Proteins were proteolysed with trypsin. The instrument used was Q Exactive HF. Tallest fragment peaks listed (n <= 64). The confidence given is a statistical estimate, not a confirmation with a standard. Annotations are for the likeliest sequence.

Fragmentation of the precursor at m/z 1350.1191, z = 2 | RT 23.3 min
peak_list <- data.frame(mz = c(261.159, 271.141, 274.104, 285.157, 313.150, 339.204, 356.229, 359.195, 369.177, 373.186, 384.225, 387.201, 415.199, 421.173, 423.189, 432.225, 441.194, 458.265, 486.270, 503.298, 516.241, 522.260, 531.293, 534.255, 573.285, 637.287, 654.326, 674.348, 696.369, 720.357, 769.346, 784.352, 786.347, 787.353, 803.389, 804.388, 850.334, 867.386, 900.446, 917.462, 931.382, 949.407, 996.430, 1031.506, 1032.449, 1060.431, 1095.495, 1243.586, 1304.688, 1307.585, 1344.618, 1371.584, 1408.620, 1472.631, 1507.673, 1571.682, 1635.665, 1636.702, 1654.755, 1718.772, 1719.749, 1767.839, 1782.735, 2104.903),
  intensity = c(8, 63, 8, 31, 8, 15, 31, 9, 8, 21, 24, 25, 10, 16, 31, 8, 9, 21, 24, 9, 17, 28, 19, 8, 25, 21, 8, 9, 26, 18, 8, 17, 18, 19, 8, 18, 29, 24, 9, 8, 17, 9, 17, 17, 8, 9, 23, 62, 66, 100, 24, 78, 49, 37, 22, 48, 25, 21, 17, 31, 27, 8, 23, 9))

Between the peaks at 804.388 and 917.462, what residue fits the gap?
A gap of 113.074 fits leucine or isoleucine (L/I), residue mass 113.084.

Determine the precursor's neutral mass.
The expression (m/z − 1.00728) × 2 evaluates to 2698.224 Da.

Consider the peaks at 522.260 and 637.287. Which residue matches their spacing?
For a gap of 115.027, the match is aspartate (D), with residue mass 115.027.

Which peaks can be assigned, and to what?
  271.141 b3+
  274.104 internal SAD
  285.157 internal GNL
  356.229 a4+
  359.195 y3-CH4SO+
  384.225 b4+
  421.173 internal FSAD
  423.189 y3+
  432.225 internal GNLF
  503.298 a5+
  522.260 y4+
  531.293 b5+
  573.285 y5-CH4SO+
  637.287 y5+
  720.357 y6-CH4SO+
  784.352 y6+
  787.353 b8-NH3+
  804.388 b8+
  867.386 y7-CH4SO+
  900.446 b9-NH3+
  917.462 b9+
  931.382 y7+
  996.430 y8-CH4SO+
  1032.449 y17-H2O++
  1060.431 y8+
  1095.495 y9-CH4SO+
  1307.585 y11-CH4SO+
  1371.584 y11+
  1472.631 y12+
  1718.772 y14-CH4SO+
  1782.735 y14+

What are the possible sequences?
VGNLFSADLFYTPDVEM(+15.99)FDVM(+15.99)EK
P(correct): 0.99

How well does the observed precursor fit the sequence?
The expected m/z is 1350.1164, making the error +2.0 ppm.

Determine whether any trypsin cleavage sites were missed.
No.